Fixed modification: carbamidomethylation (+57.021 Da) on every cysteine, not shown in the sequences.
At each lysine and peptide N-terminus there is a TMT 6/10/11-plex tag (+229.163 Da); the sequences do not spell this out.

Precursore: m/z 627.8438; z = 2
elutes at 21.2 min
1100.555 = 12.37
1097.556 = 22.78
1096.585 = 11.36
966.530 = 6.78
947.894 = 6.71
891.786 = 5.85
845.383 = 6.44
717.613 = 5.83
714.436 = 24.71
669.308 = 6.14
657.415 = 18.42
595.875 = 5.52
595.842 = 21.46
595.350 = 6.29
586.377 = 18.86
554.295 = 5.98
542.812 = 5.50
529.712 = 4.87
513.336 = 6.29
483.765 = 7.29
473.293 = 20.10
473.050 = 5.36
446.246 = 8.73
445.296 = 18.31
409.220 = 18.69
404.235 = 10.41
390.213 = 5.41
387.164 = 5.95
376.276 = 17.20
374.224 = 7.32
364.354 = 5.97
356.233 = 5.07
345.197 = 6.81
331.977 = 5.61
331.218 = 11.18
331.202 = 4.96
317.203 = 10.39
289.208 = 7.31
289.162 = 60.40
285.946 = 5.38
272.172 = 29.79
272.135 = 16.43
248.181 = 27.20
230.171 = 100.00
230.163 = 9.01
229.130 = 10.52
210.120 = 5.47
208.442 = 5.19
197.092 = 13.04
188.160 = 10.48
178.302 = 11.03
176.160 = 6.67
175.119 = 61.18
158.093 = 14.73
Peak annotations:
| m/z | ion |
|---|---|
| 175.12 | y1 +R |
| 289.16 | y2 +N |
| 669.31 | y6 |
| 317.20 | b1 +S |
| 374.22 | b2 +G |
| 473.29 | b3 +V |
| 586.38 | b4 +L |
| 657.42 | b5 +A |
| 714.44 | b6 +G |
| 966.53 | b8 +HD |
| 483.77 | b8 2+ |
| 158.09 | y1-NH3 |
| 272.14 | y2-NH3 |
| 387.16 | y3-NH3 |
| 289.21 | a1 |
| 445.30 | a3 |
| 230.17 | whole tag |
Match: SGVLAGHDNR (confidence 99%)
Elemental formula: C49[13C]4H88N17[15N]O17; Bond coverage: 8 of 9; Taxon: Mus musculus; Neutral mass: 1253.673 Da; Order taken from the database: H7-D8

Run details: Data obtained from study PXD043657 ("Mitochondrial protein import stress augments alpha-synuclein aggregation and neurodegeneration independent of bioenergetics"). The sample analysed here came from Mus musculus. Proteins were proteolysed with trypsin. Acquisition instrument: Orbitrap Fusion Lumos.